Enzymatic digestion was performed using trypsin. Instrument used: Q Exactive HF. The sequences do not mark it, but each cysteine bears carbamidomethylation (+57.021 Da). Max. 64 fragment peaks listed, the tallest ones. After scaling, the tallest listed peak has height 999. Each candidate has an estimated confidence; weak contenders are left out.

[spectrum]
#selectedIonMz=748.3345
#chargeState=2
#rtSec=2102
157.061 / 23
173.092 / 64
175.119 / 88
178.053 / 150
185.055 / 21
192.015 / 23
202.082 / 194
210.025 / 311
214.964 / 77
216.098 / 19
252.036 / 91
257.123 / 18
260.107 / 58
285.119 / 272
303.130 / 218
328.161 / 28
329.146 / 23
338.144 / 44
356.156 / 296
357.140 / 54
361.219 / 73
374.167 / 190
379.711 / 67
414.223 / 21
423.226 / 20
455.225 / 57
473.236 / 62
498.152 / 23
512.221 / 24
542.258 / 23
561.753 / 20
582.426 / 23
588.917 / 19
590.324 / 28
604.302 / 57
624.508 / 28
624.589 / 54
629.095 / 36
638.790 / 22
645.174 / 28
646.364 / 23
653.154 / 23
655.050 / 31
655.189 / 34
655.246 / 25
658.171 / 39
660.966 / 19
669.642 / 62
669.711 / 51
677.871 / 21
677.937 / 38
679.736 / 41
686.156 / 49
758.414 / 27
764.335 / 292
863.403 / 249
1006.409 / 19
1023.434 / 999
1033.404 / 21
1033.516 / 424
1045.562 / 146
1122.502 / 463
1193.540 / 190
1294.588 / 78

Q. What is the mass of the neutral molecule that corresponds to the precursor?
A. (m/z − 1.00728) × 2 = 1494.654 Da.

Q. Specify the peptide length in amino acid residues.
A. Number of residues: 13.

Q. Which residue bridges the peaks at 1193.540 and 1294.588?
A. The match is threonine (T): gap 101.048, residue mass 101.048.

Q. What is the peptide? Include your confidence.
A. {"SNTAVCVCNESVR": "99%"}

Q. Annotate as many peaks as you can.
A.
| m/z | ion |
|---|---|
| 1023.434 | y8 |
| 1122.502 | y9 |
| 356.156 | b4-H2O |
| 764.335 | y6 |
| 285.119 | b3-H2O |
| 863.403 | y7 |
| 303.130 | b3 |
| 202.082 | b2 |
| 1193.540 | y10 |
| 374.167 | b4 |
| 175.119 | y1 |
| 1294.588 | y11 |
| 361.219 | y3 |
| 173.092 | int(TA) |
| 473.236 | b5 |
| 260.107 | int(VC) |
| 455.225 | b5-H2O |
| 604.302 | y5 |
| 357.140 | b4-NH3 |
| 512.221 | y8^2 |
| 638.790 | y11-H2O^2 |
| 185.055 | b2-NH3 |
| 561.753 | y9^2 |
| 1006.409 | b9 |
| 216.098 | int(NT) |